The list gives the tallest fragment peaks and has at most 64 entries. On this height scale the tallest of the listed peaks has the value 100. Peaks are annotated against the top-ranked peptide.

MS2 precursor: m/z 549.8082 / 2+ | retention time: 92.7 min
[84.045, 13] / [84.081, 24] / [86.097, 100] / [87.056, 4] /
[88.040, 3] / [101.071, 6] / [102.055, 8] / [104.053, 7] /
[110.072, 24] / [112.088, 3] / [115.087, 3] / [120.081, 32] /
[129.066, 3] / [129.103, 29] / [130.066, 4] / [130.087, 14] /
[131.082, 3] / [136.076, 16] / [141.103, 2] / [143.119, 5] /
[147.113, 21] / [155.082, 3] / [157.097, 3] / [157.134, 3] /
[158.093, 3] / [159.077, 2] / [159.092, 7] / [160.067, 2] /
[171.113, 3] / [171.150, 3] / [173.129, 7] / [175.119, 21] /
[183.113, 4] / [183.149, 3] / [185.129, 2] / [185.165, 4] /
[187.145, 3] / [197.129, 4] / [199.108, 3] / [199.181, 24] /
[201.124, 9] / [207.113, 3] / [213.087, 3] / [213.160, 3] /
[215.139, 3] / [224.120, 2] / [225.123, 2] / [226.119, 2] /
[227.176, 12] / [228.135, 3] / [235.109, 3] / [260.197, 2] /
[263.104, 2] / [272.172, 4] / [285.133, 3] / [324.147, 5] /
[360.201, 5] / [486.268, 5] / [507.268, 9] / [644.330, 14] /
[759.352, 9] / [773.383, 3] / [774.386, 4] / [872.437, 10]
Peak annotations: y1 +R 175.119; y3 +AN 360.201; y4 +F 507.268; y5 +H 644.330; y6 +D 759.352; y7 +L 872.437; b2 +IL 227.176; y1-NH3 158.093; a2 199.181; HF internal 285.133; imm(L/I) 86.097; imm(N) 87.056; imm(D) 88.040; imm(H) 110.072; imm(R-NH3) 112.088; imm(F) 120.081
Peptide call: ILLDHFANR (prob. 80%); or LLLDHFANR (prob. 20%)
Neutral mass: 1097.602 Da

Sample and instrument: The sample under study is from Homo sapiens. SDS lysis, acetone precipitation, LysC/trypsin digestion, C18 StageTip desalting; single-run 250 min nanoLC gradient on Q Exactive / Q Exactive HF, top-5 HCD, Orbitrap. Experimental condition: material: cell line; strain: HEYA8. Digested with trypsin. Precursors were fragmented using HCD.